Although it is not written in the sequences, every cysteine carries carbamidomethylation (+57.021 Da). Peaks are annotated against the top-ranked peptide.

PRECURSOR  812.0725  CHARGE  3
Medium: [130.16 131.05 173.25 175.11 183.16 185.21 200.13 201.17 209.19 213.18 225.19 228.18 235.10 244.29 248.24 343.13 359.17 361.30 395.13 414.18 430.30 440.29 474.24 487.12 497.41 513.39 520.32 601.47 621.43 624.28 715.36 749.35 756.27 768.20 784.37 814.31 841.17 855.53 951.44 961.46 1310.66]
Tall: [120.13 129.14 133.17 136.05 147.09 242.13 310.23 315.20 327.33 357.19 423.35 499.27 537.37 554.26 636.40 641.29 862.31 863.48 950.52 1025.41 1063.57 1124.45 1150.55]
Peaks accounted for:
y(1): 147.09
y(2): 310.23
y(4): 537.37
y(5): 636.40
y(6): 749.35
y(7): 863.48
y(8): 950.52
y(9): 1063.57
y(10): 1150.55
y(11): 1310.66
b(2): 242.13
b(3): 357.19
b(6): 715.36
b(7): 862.31
b(8): 1025.41
b(8) 2+: 513.39
b(9): 1124.45
y(1)-H2O: 129.14
y(4)-NH3: 520.32
b(2)-NH3: 225.19
F immonium: 120.13
Y immonium: 136.05
y(8) isotope: 951.44
Proposed peptide: LQDDKDFYVCSLSNLVNIYK
P(correct): 0.99
Mods: only the fixed ones | Formula: C109H168N26O35S | Theoretical neutral mass: 2433.1886 Da | Error: +2.9 ppm | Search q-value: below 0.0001

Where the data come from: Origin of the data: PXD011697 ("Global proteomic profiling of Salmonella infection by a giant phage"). The origin of the sample is Salmonella phage SPN3US. The sample: material: cells; medium: M9CA medium with glucose. Cleavage enzyme: trypsin. Spectra from Orbitrap Fusion Lumos. Fragments were measured at unit resolution, so match them within 0.5 m/z.